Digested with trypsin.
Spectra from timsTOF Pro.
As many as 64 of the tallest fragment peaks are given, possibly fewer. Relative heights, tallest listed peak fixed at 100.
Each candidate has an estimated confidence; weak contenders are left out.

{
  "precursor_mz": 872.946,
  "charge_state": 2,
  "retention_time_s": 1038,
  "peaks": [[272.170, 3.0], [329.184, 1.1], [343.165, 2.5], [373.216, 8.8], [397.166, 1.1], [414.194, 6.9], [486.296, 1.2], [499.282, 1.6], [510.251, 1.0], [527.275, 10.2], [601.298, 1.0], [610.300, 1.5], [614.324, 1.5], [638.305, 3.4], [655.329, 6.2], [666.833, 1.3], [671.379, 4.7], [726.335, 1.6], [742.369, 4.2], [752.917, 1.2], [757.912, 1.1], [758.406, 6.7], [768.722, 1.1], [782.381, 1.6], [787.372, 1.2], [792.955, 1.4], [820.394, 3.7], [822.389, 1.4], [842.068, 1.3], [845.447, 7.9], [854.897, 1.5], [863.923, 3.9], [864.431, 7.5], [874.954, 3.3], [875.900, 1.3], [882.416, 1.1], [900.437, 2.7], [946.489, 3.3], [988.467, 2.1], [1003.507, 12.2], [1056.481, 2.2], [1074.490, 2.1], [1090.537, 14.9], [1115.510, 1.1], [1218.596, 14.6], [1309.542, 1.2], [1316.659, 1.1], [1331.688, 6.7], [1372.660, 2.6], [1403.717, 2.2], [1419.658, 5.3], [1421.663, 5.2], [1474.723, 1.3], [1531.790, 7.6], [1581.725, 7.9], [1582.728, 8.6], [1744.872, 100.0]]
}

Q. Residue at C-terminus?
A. Residue: arginine (R).

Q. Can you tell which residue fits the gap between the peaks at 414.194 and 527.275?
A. Gap 113.081: leucine or isoleucine (L/I), residue mass 113.084.

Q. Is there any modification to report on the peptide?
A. No, nothing to report.

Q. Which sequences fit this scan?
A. {"NVEAIQSGTSSGQITPR": 0.99}

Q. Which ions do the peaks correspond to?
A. 1744.872 -> prec | 1090.537 -> y(11) | 1218.596 -> y(12) | 1003.507 -> y(10) | 527.275 -> b(5) | 373.216 -> y(3) | 845.447 -> y(8) | 864.431 -> prec-NH3²⁺ | 414.194 -> b(4) | 1331.688 -> y(13) | 758.406 -> y(7) | 655.329 -> b(6) | 671.379 -> y(6) | 742.369 -> b(7) | 863.923 -> prec-H2O²⁺ | 638.305 -> b(6)-NH3 | 946.489 -> y(9) | 272.170 -> y(2) | 900.437 -> b(9) | 1372.660 -> b(14) | 343.165 -> b(3) | 1056.481 -> b(11)-H2O | 1074.490 -> b(11) | 499.282 -> a(5) | 486.296 -> y(4) | 397.166 -> b(4)-NH3 | 882.416 -> b(9)-H2O | 510.251 -> b(5)-NH3 | 601.298 -> y(12)-NH3²⁺

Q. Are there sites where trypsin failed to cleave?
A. Count: 0.

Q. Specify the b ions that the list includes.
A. b3, b4, b5, b6, b7, b9, b11 and b14.

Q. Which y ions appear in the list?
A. y2, y3, y4, y6, y7, y8, y9, y10, y11, y12 and y13.